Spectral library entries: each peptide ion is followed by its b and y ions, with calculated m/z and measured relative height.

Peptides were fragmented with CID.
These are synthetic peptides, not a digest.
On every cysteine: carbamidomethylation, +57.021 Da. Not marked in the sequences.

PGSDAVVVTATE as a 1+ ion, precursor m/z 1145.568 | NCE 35
357.140	170	b4
428.178	80	b5
520.261	10	y5
527.246	270	b6
619.330	30	y6
626.314	649	b7
718.398	10	y7
725.383	999	b8
789.435	40	y8
826.430	390	b9
897.468	549	b10
998.515	639	b11

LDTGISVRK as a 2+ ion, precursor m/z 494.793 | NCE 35
229.118	50	b2
301.703	30	y5(2+)
303.214	30	y2
330.166	70	b3
380.737	999	y7(2+)
387.187	40	b4
402.282	40	y3
438.251	150	y8(2+)
489.314	150	y4
602.398	70	y5
659.420	140	y6
760.468	120	y7
842.473	30	b8
875.495	20	y8

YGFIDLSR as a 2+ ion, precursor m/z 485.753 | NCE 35
175.119	80	y1
221.092	300	b2
245.635	30	y4(2+)
262.151	150	y2
368.160	599	b3
375.235	619	y3
490.262	60	y4
596.271	130	b5
603.346	999	y5
709.356	40	b6
750.414	559	y6
796.388	30	b7
807.436	290	y7

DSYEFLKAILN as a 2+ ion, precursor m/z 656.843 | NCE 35
246.145	160	y2
359.229	20	y3
366.130	30	b3
430.266	40	y4
477.732	70	b8(2+)
495.172	110	b4
534.274	360	b9(2+)
555.813	80	y9(2+)
558.361	220	y5
590.816	430	b10(2+)
599.329	10	y10(2+)
642.241	80	b5
671.445	120	y6
755.325	390	b6
818.513	150	y7
883.420	100	b7
947.556	70	y8
954.457	360	b8
1067.541	999	b9
1110.619	10	y9
1180.625	340	b10

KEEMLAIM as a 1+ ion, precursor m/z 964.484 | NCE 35
387.187	10	b3
518.228	20	b4
631.312	170	b5
702.349	340	b6
815.433	999	b7

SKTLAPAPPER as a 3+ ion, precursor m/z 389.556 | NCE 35
175.119	10	y1
216.134	10	b2
249.637	819	y4(2+)
251.155	30	b5(2+)
299.682	330	b6(2+)
304.162	60	y2
333.682	669	y6(2+)
335.200	999	b7(2+)
369.201	70	y7(2+)
383.727	270	b8(2+)
401.214	140	y3
430.266	20	b4
432.253	30	b9(2+)
476.267	60	y9(2+)
498.267	909	y4
501.303	270	b5
569.304	40	y5
666.357	30	y6
669.393	330	b7

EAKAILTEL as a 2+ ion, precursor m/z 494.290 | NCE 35
201.087	50	b2
261.145	325	y2
313.697	25	b6(2+)
329.182	25	b3
362.192	699	y3
364.221	100	b7(2+)
394.250	50	y7(2+)
400.219	50	b4
428.742	999	b8(2+)
429.768	325	y8(2+)
475.276	599	y4
513.303	175	b5
588.360	50	y5
626.387	175	b6
659.397	75	y6
727.435	200	b7
787.492	50	y7
856.477	400	b8

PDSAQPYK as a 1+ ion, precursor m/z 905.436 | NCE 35
300.119	40	b3
310.176	30	y2
371.156	50	b4
407.229	460	y3
499.215	400	b5
535.287	50	y4
596.267	50	b6
606.325	50	y5
693.357	999	y6
759.331	180	b7
808.384	50	y7

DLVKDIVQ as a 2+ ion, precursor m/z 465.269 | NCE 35
147.076	247	y1
228.644	45	b4(2+)
229.118	314	b2
246.145	112	y2
301.679	22	y5(2+)
328.187	191	b3
342.700	22	b6(2+)
392.234	34	b7(2+)
407.755	595	y7(2+)
456.282	258	b4
474.256	34	y4
571.309	11	b5
602.351	382	y5
684.393	168	b6
701.419	606	y6
783.461	999	b7

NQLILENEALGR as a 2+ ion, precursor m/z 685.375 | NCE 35
232.140	220	y2
243.109	220	b2
345.224	150	y3
356.193	410	b3
416.262	150	y4
451.241	10	y8(2+)
469.277	390	b4
545.304	50	y5
564.325	40	y10(2+)
582.361	170	b5
628.354	20	y11(2+)
659.347	320	y6
711.404	140	b6
788.390	430	y7
825.446	30	b7
901.474	999	y8
954.489	80	b8
1014.558	490	y9
1025.526	120	b9
1127.642	340	y10
1138.610	340	b10
1195.632	50	b11

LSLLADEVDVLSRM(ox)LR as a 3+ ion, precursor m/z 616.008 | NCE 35
201.123	40	b2
296.173	130	y4(2+)
314.207	60	b3
427.292	60	b4
445.766	30	y7(2+)
498.329	30	b5
503.279	20	y8(2+)
552.813	30	y9(2+)
674.848	350	y11(2+)
678.372	10	y5
710.367	999	y12(2+)
766.909	719	y13(2+)
823.451	929	y14(2+)
866.967	360	y15(2+)

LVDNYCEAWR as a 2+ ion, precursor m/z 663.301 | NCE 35
213.160	120	b2
328.187	80	b3
361.198	320	y2
432.235	240	y3
442.230	80	b4
557.225	170	y8(2+)
561.278	300	y4
605.293	260	b5
606.759	120	y9(2+)
721.309	829	y5
765.324	30	b6
884.372	290	y6
894.366	50	b7
965.403	90	b8
998.415	220	y7
1113.442	999	y8
1151.483	90	b9
1212.510	20	y9